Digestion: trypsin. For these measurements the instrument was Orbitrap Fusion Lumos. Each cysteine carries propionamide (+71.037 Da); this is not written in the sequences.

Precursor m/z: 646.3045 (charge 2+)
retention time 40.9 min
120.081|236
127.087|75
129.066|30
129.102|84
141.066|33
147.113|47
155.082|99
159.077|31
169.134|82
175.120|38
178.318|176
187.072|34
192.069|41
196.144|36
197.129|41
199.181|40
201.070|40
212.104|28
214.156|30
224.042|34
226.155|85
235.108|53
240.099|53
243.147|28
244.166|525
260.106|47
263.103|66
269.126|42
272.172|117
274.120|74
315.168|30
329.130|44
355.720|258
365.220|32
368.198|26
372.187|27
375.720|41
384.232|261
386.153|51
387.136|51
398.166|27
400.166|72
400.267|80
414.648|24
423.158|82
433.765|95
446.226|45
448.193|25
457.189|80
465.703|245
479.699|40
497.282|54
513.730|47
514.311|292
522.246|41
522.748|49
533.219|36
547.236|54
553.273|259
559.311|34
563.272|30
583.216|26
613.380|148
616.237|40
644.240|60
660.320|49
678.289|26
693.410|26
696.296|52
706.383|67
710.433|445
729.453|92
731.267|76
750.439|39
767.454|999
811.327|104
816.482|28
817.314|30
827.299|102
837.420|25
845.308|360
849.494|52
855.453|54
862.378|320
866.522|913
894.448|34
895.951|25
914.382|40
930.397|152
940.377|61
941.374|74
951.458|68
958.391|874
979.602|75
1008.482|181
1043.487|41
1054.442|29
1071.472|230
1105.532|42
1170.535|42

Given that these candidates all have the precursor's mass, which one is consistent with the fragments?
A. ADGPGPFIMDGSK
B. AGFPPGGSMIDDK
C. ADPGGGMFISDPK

C, which is ADPGGGMFISDPK. Matched b and y ions by option: 7 for A, 2 for B and 13 for C.

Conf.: 99%
Peak identities: imm F 120.081, y(1)-H2O 129.102, y(1) 147.113, a(2) 159.077, b(2) 187.072, y(2)-H2O 226.155, y(2) 244.166, b(5) 398.166, y(4) 446.226, y(11)++ 553.273, y(5) 559.311, y(6) 706.383, y(7) 837.420, y(8) 894.448, y(9) 951.458, y(10) 1008.482, y(11) 1105.532